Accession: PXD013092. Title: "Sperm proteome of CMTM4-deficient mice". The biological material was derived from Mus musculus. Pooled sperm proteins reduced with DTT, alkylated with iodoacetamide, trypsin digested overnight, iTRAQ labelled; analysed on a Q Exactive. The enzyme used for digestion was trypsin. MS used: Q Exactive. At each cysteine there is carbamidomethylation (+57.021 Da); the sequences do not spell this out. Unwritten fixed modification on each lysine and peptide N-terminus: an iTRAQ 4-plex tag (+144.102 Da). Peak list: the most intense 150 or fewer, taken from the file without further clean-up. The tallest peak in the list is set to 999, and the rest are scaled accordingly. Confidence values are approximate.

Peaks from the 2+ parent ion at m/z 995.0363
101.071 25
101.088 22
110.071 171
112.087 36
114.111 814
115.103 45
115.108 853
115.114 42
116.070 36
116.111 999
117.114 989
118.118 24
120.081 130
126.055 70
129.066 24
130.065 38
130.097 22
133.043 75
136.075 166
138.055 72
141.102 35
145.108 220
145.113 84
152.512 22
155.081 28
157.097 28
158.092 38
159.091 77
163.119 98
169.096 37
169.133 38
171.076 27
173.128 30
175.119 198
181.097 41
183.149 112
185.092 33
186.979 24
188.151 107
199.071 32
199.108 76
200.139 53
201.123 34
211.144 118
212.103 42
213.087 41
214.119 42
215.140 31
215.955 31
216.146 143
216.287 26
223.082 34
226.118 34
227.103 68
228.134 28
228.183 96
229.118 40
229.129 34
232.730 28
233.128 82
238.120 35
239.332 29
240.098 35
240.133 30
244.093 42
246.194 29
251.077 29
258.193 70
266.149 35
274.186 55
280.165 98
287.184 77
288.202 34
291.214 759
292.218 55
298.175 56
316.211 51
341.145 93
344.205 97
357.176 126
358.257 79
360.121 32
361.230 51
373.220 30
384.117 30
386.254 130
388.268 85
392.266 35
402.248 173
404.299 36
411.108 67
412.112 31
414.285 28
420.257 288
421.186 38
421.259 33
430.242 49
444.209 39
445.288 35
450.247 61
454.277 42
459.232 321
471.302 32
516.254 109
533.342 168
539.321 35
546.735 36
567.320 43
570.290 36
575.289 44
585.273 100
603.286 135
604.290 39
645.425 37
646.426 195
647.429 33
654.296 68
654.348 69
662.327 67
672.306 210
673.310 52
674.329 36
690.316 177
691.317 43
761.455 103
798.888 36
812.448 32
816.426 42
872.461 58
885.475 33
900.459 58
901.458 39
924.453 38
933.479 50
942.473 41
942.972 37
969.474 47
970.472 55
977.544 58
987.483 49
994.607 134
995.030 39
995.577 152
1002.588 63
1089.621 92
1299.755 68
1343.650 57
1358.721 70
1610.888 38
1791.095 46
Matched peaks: y1 +K (291.214) | y2 +E (420.257) | y3 +I (533.342) | y4 +L (646.426) | y5 +D (761.455) | y7 +LQ (1002.588) | y8 +S (1089.621) | y10 +PL (1299.755) | b1 +A (216.146) | b2 +Q (344.205) | b3 +D (459.232) | b4 +G (516.254) | b5 +S (603.286) | b6 +S (690.316) | b8 +PL (900.459) | b9 +S (987.483) | b12 +LQD (1343.650) | y1-NH3 (274.186) | y2-H2O (402.248) | b5-H2O (585.273) | b6-H2O (672.306) | b9-H2O (969.474) | b9-NH3 (970.472) | a1 (188.151) | a2 (316.211) | a5 (575.289) | a8 (872.461) | int. SP-CO (157.097) | int. LS-CO (173.128) | int. PL-CO (183.149) | int. SP (185.092) | int. LS (201.123) | int. PL (211.144) | int. DL (229.118) | int. QD (244.093) | int. SPL-H2O (280.165) | int. SPL (298.175) | int. LQD (357.176) | int. SLQD (444.209) | int. PLSLQ (539.321) | int. PLSLQD (654.348) | imm(Q) (101.071) | tag ion (145.108) | reporter ion (114.111) | reporter ion (115.103) | reporter ion (115.108) | reporter ion (115.114) | reporter ion (116.111) | reporter ion (117.114) | reporter ion isotope (118.118) | y1 isotope (292.218) | y2 isotope (421.259) | b5 isotope (604.290) | y4 isotope (647.429) | b6-H2O isotope (673.310) | b6 isotope (691.317) | b8 isotope (901.458)
Sequences that fit:
1) AQDGSSPLSLQDLIEK: confident
Calculated mass: 1988.0670 Da | Intensity explained: 64% | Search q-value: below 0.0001 | From protein: Protein transport protein Sec31A (Sec31a, Q3UPL0) | Position in protein: 707-722 | Neutral mass: 1988.058 Da